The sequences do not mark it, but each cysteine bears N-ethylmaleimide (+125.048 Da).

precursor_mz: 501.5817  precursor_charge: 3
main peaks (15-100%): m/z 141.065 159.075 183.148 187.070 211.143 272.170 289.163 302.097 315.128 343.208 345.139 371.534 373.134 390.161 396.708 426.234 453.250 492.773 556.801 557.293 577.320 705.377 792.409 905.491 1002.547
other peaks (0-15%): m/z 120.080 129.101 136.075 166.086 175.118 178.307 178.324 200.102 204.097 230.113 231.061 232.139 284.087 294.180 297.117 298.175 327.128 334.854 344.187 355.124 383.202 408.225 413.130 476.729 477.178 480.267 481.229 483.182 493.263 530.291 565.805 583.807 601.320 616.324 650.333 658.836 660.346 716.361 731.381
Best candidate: ADDAQPLSQPHAPR
P(correct): 99%
Modifications: none
Chemical formula: C63H99N21O22
Share of listed intensity explained: 82%
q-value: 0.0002
Measured neutral mass: 1501.723 Da
Residues the ladder does not order: A1-D2
Assigned peaks: a2 (159.075), y1 (175.118), int(PL-CO) (183.148), b2 (187.070), int(AQ) (200.102), int(PL) (211.143), int(DD) (231.061), y2 (272.170), b3-H2O (284.087), y5 2+ (289.163), int(PLS) (298.175), b3 (302.097), int(DAQ) (315.128), y3 (343.208), a4 (345.139), b4-H2O (355.124), b4 (373.134), y7 2+ (396.708), int(QPLS) (426.234), y8 2+ (453.250), y4 (480.267), b5-H2O (483.182), y9-H2O 2+ (492.773), y9-NH3 2+ (493.263), y10-H2O 2+ (556.801), y10-NH3 2+ (557.293), y10 2+ (565.805), y5 (577.320), y11 2+ (601.320), y12 2+ (658.836), int(PLSQPH) (660.346), y6 (705.377), y7 (792.409), y8 (905.491), y9 (1002.547)

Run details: The study covers Yarrowia lipolytica and Rhodotorula toruloides. Sample details: strain: IFO0880; material: cells; method: label-free data-dependent acquisition, Orbitrap Fusion Lumos. The peptides result from digestion with trypsin. Precursors were fragmented using HCD.